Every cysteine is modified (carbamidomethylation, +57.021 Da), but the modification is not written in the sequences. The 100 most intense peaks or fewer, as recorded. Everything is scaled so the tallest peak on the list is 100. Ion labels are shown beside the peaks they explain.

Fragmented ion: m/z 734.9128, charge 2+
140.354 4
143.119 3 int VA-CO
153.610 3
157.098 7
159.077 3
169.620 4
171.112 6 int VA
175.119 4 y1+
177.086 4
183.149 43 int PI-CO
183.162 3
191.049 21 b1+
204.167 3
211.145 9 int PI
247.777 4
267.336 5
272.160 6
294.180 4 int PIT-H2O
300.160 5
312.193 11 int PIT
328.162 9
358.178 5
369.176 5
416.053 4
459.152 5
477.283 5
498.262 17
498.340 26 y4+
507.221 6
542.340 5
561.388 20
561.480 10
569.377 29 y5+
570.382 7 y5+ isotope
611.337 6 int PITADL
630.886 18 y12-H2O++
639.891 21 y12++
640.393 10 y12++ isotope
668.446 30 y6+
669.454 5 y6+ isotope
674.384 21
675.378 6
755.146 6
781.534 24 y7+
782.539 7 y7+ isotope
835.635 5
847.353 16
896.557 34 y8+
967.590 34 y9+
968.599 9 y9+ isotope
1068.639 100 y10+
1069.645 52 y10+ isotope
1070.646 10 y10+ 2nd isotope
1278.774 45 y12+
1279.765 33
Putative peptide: [+43.0058]-M[+15.9949]PITADLVAPILR
Certainty: 0.99
Next best: none found
Elemental formula: C65H113N17O19S
Calculated mass: 1467.8119 Da
Share of listed intensity explained: 71%
Backbone bonds with an ion: 9 of 12
Species: Homo sapiens
Precursor neutral mass: 1467.811 Da

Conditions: This sample is of Homo sapiens origin. The sample was digested using trypsin. The spectra were recorded with HCD fragmentation.